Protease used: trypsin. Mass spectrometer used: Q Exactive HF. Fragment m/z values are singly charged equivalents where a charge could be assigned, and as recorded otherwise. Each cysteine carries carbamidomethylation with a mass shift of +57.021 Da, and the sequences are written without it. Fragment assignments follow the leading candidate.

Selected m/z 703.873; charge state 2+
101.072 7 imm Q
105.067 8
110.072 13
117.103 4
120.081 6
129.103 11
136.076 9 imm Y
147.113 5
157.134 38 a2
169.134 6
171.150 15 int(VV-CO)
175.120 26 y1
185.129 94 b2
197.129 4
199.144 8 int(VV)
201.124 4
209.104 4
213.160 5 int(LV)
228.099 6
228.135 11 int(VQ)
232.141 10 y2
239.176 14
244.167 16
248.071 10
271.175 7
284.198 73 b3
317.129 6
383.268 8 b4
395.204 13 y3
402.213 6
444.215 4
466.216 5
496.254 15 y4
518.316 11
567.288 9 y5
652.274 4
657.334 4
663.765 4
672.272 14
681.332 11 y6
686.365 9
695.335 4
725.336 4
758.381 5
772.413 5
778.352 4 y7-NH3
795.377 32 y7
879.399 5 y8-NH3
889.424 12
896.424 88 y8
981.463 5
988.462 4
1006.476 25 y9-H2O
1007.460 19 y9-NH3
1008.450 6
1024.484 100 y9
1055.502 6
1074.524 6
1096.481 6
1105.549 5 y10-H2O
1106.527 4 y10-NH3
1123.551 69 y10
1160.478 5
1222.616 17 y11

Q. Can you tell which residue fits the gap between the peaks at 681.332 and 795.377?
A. Gap: 114.045 | Match: asparagine (N) | Residue mass: 114.043

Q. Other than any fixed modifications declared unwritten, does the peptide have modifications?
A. No, none.

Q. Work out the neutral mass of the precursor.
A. With 1.00728 as the proton mass, (m/z − 1.00728) × 2 = 1405.731 Da.

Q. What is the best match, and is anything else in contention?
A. ALVVQTNNATYGR (0.99)

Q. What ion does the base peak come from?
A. m/z 1024.484: y9, the last 9 residues (QTNNATYGR), charge 1+.

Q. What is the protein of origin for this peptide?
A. Apolipoprotein N-acyltransferase (lnt1, A0ABY3YTD8), residues 435 to 447.

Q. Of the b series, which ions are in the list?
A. b2, b3 and b4.